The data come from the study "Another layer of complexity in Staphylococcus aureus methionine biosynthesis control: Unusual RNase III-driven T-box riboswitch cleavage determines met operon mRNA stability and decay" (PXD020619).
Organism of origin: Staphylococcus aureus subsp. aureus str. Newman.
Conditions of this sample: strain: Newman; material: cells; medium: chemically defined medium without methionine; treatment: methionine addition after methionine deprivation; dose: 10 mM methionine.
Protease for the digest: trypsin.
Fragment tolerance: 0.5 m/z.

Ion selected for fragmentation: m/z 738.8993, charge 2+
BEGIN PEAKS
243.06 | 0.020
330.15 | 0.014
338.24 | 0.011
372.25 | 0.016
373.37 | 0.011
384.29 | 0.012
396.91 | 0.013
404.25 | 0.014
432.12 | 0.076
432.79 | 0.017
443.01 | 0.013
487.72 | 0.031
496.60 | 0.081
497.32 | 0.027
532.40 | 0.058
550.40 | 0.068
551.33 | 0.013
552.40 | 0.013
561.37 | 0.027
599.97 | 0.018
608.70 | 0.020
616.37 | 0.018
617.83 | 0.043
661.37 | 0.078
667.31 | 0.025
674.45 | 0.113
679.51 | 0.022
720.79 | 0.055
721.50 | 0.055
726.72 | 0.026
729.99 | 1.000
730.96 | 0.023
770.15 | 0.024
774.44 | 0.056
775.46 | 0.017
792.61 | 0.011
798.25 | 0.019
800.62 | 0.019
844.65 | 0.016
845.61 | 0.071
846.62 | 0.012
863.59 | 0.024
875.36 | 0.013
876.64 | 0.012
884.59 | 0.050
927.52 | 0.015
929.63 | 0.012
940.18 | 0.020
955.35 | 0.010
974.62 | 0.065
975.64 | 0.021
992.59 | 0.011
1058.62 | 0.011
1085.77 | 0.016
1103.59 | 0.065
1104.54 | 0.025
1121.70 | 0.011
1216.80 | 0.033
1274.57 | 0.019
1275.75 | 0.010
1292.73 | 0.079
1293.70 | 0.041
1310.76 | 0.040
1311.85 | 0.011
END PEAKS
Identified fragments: y4 550.40 | y5 +E 679.51 | y7 +AL 863.59 | y8++ +E 496.60 | y9++ +E 561.37 | y10++ +I 617.83 | y11++ +I 674.45 | b11 1292.73 | y4-H2O 532.40 | y5-H2O 661.37 | y6-H2O 774.44 | y7-H2O 845.61 | y8-H2O 974.62 | y9-H2O 1103.59 | y10-H2O 1216.80 | b6-H2O 667.31 | precursor-H2O++ 729.99 | y4 iso1 551.33 | y7-H2O iso1 846.62 | b11 iso1 1293.70
Putative peptide: EIIEEALEQAR[Label:13C(6)15N(4)]R[Label:13C(6)15N(4)] 99%
Modifications: a heavy SILAC label on R11 and a heavy SILAC label on R12
Elemental formula: C49[13C]12H105N11[15N]8O22
Monoisotopic mass: 1475.7847 Da
Share of listed intensity explained: 68%
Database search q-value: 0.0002
Source protein: Polyribonucleotide nucleotidyltransferase (pnp, A6QGH3)
Order not fixed by the main ion series: A6-L7, Q9-R11